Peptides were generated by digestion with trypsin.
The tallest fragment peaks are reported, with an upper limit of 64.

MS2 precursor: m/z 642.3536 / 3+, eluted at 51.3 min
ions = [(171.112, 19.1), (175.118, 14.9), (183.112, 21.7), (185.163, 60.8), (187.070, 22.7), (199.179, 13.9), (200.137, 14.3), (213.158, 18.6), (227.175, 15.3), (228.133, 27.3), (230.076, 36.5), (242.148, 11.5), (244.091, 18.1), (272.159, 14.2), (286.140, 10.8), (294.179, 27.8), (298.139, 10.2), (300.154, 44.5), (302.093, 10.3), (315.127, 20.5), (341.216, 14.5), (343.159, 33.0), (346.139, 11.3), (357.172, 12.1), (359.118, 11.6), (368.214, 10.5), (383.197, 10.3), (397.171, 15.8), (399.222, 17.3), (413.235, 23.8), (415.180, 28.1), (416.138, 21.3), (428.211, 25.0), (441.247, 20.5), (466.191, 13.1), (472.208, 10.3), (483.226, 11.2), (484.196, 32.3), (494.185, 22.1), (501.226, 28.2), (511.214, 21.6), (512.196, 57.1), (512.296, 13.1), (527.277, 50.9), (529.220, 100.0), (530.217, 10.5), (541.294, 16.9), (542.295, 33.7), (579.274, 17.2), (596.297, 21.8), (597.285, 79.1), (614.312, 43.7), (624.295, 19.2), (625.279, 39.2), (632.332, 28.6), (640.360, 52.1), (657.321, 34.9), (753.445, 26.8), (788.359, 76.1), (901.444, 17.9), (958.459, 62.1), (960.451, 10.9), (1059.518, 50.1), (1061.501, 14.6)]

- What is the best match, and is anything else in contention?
  VIQDAILLTGIMDTFFK
Reliability: 0.99

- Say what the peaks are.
  m/z 294.179: y2
m/z 441.247: y3
m/z 542.295: y4
m/z 657.321: y5
m/z 788.359: y6
m/z 901.444: y7
m/z 958.459: y8
m/z 1059.518: y9
m/z 213.158: b2
m/z 341.216: b3
m/z 527.277: b5
m/z 640.360: b6
m/z 753.445: b7
m/z 185.163: a2
m/z 272.159: internal-LTG
m/z 300.154: internal-DAI
m/z 315.127: internal-QDA
m/z 357.172: internal-IQD
m/z 413.235: internal-DAIL
m/z 428.211: internal-IQDA
m/z 511.214: internal-DTFF